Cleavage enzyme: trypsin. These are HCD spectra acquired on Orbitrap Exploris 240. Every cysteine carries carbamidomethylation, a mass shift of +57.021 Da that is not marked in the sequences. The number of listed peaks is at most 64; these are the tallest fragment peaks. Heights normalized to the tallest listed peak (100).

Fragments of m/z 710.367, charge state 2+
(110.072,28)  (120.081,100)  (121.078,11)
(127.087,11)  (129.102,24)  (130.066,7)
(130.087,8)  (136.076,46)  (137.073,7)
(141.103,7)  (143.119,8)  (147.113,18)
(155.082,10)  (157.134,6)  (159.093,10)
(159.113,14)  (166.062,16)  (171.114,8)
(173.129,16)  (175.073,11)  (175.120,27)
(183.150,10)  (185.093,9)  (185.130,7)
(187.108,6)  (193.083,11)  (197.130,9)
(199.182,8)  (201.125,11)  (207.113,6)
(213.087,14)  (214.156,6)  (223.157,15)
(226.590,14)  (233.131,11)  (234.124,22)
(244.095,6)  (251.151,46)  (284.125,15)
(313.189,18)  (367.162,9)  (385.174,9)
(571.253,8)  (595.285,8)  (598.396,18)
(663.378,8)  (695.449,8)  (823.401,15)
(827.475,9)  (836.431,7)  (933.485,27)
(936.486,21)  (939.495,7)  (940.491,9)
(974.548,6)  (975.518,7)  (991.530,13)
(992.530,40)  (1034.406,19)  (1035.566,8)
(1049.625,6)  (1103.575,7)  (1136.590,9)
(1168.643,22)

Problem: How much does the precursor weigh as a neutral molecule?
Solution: 1418.719 Da, from (m/z − 1.00728) × 2.

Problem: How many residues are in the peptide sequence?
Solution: It has 13 residues.

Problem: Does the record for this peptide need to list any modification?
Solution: No, none.

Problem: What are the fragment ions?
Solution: 120.081: imm F | 175.120: y1 | 185.093: a2 | 213.087: b2 | 284.125: b3 | 367.162: b4-H2O | 385.174: b4 | 595.285: y5 | 823.401: y7 | 936.486: y8 | 1035.566: y9 | 1136.590: y10

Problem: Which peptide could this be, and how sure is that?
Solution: PDATVLEVTFGDR (99%)

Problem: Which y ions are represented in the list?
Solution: y1, y5, y7, y8, y9 and y10.

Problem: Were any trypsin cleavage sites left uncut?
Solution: No, none.

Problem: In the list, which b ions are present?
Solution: b2, b3 and b4.